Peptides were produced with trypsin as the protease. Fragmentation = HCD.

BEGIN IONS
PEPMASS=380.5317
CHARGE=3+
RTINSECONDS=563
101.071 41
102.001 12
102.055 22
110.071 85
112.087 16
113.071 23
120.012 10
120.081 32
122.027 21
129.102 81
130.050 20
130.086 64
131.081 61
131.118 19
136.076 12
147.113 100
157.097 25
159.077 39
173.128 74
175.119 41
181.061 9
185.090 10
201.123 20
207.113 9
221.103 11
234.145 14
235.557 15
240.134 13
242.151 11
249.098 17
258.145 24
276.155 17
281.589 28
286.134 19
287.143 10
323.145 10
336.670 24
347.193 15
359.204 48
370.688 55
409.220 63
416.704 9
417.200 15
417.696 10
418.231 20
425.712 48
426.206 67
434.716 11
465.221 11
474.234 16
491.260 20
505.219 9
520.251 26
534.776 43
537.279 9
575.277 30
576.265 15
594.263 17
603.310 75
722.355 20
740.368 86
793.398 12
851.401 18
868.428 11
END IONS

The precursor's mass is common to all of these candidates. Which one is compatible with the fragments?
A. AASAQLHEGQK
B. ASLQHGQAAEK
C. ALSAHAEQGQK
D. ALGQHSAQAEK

Answer: B
Matching b and y ions: 2 for A, 15 for B, 5 for C and 6 for D.

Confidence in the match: secure
Ions assigned: [(101.071, "imm(Q)"), (102.055, "imm(E)"), (110.071, "imm(H)"), (129.102, "y1-H2O"), (130.086, "y1-NH3"), (131.081, "a2"), (147.113, "y1"), (159.077, "b2"), (173.128, "int. SL-CO"), (201.123, "int. SL"), (242.151, "int. LQ"), (258.145, "y2-H2O"), (276.155, "y2"), (323.145, "int. QHG"), (347.193, "y3"), (370.688, "y7^2+"), (418.231, "y4"), (425.712, "y8-H2O^2+"), (426.206, "y8-NH3^2+"), (434.716, "y8^2+"), (491.260, "y9^2+"), (520.251, "b5-NH3"), (534.776, "y10^2+"), (537.279, "b5"), (603.310, "y6"), (722.355, "b7"), (740.368, "y7"), (793.398, "b8"), (851.401, "y8-NH3"), (868.428, "y8")]